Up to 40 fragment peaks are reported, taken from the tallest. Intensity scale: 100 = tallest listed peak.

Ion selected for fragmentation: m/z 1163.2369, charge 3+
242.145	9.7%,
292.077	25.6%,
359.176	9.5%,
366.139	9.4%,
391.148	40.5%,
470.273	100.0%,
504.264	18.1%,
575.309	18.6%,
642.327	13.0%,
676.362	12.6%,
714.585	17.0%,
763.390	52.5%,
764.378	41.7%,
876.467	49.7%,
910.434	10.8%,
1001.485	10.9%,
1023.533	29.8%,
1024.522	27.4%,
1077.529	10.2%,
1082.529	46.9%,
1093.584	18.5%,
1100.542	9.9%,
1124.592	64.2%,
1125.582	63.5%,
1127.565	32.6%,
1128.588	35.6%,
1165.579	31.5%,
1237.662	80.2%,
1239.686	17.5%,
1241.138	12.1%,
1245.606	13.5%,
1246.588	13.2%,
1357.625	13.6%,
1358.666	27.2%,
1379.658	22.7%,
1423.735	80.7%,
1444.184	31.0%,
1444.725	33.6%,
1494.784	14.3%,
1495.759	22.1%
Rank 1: SVQNDPDRGIYLSDQFSAAWLTFISTADLEK
Estimated confidence: 90%
Matched intensity: 43%; Cleavages seen: 13 of 30; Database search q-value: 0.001
Peak assignments:
242.145	9.7% [?],
292.077	25.6% [?],
359.176	9.5% [?],
366.139	9.4% [?],
391.148	40.5% [?],
470.273	100.0% [?],
504.264	18.1% [y4+],
575.309	18.6% [y5+],
642.327	13.0% [?],
676.362	12.6% [y6+],
714.585	17.0% [?],
763.390	52.5% [y7+],
764.378	41.7% [?],
876.467	49.7% [y8+],
910.434	10.8% [?],
1001.485	10.9% [?],
1023.533	29.8% [y9+],
1024.522	27.4% [?],
1077.529	10.2% [?],
1082.529	46.9% [b10+],
1093.584	18.5% [?],
1100.542	9.9% [?],
1124.592	64.2% [y10+],
1125.582	63.5% [?],
1127.565	32.6% [?],
1128.588	35.6% [?],
1165.579	31.5% [?],
1237.662	80.2% [y11+],
1239.686	17.5% [?],
1241.138	12.1% [?],
1245.606	13.5% [b11+],
1246.588	13.2% [?],
1357.625	13.6% [?],
1358.666	27.2% [b12+],
1379.658	22.7% [?],
1423.735	80.7% [y12+],
1444.184	31.0% [?],
1444.725	33.6% [?],
1494.784	14.3% [y13+],
1495.759	22.1% [?]

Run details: This sample is of Danio rerio origin. Recorded for this sample: material: regenerating mandible tissue. Digestion was done with trypsin. Instrument = Q Exactive HF. Peaks come from MaxQuant's processed lists, in which most multiply charged fragments are given as 1+.